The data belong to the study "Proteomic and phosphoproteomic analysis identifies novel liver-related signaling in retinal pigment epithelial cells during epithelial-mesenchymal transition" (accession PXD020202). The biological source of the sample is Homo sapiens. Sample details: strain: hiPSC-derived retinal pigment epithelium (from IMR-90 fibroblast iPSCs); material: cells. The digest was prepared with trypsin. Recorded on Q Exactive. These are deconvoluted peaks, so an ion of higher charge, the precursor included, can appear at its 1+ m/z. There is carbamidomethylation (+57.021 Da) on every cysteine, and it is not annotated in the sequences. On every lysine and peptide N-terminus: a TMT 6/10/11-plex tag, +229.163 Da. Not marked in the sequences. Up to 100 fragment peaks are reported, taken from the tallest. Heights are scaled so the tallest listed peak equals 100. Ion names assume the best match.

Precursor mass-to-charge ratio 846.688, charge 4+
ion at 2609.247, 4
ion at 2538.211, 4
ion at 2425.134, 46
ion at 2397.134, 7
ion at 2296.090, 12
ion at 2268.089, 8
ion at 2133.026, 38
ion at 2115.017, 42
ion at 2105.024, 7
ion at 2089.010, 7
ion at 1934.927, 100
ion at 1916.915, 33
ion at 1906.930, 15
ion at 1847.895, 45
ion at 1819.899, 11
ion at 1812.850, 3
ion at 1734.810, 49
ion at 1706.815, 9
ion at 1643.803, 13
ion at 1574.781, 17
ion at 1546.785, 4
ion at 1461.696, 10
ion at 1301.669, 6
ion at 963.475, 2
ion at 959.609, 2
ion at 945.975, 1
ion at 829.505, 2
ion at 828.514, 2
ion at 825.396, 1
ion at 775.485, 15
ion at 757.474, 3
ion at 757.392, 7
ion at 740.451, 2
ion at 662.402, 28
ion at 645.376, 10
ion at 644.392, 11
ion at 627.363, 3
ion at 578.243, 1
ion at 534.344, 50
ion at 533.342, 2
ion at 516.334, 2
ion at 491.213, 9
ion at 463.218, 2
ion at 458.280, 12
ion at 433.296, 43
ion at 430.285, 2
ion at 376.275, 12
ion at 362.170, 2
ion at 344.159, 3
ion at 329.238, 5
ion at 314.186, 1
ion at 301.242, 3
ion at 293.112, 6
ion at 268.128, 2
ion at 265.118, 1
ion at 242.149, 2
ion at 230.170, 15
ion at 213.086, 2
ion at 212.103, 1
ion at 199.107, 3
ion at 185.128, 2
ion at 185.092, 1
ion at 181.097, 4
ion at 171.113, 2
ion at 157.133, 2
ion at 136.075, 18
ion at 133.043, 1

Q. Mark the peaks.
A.
- 133.043: imm. C(cam)
- 136.075: imm. Y
- 157.133: internal LA-CO
- 171.113: internal PT-CO
- 181.097: internal PT-H2O
- 185.092: internal PS
- 185.128: internal LA
- 199.107: internal PT
- 230.170: tag ion
- 242.149: internal LQ
- 265.118: internal TY
- 293.112: internal YE
- 301.242: a1
- 329.238: b1
- 344.159: internal PTY-H2O
- 362.170: internal PTY
- 376.275: y1
- 430.285: a2
- 433.296: y2
- 458.280: b2
- 491.213: internal PTYE
- 516.334: y3-H2O
- 534.344: y3
- 644.392: y4-H2O
- 645.376: y4-NH3
- 662.402: y4
- 757.392: b5
- 757.474: y5-H2O
- 775.485: y5
- 828.514: y6-H2O
- 959.609: y7
- 1301.669: b9
- 1461.696: b10
- 1546.785: a11
- 1574.781: b11
- 1706.815: a12
- 1734.810: b12
- 1819.899: a13
- 1847.895: b13
- 1906.930: a14
- 1916.915: b14-H2O
- 1934.927: b14
- 2105.024: a16
- 2115.017: b16-H2O
- 2133.026: b16
- 2268.089: a17
- 2296.090: b17
- 2397.134: a18
- 2425.134: b18
- 2538.211: b19
- 2609.247: b20

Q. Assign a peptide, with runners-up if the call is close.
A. VEPSDRYPQCLCLSPTYELALQTGK, 0.99

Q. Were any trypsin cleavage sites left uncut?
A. The number of missed sites is 1: after R6.

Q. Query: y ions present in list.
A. y1, y2, y3, y4, y5 and y7.

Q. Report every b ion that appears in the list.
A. b1, b2, b5, b9, b10, b11, b12, b13, b14, b16, b17, b18, b19 and b20.

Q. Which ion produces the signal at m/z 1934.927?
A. mz=1934.927; ion=b14; description=the first 14 residues (VEPSDRYPQCLCLS), charge 1+